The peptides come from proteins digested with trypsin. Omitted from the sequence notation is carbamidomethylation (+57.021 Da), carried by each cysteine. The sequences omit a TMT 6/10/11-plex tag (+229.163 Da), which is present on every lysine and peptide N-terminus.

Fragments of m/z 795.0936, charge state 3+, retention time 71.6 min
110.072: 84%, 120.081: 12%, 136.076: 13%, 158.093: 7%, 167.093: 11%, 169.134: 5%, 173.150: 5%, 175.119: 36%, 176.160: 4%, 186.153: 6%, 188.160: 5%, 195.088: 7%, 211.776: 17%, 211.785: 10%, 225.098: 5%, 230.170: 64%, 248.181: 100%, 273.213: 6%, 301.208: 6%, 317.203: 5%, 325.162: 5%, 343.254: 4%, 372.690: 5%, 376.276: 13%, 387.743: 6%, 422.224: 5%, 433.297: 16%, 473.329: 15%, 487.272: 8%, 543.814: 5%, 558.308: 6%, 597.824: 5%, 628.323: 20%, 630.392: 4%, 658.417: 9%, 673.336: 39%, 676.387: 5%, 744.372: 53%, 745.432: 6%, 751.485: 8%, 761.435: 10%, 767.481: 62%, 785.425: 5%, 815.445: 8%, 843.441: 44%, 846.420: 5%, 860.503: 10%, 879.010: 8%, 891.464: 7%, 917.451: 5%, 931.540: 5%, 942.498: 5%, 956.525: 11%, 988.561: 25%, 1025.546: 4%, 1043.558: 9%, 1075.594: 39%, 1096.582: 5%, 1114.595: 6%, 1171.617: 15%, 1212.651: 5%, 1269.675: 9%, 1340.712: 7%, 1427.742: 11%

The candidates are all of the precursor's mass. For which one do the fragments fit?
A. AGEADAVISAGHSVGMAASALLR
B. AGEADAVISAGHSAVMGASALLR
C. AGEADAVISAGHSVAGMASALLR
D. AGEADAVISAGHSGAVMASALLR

(D)
The b and y ion matches total 18 for A, 18 for B, 19 for C and 21 for D.

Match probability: 99%
Peaks accounted for: y1 175.12; y6 630.39; y7 761.44; y8 860.50; y9 931.54; y10 988.56; y11 1075.59; y12 1212.65; y13 1269.68; y14 1340.71; y15 1427.74; b1 301.21; b3 487.27; b4 558.31; b5 673.34; b6 744.37; b7 843.44; b8 956.53; b9 1043.56; b10 1114.60; b11 1171.62; y1-NH3 158.09; y12-H2O++ 597.82; b9-H2O 1025.55; b10-H2O 1096.58; a1 273.21; a7 815.45; internal GH-CO 167.09; internal GH 195.09; internal HS 225.10; Imm-H 110.07; tag ion 230.17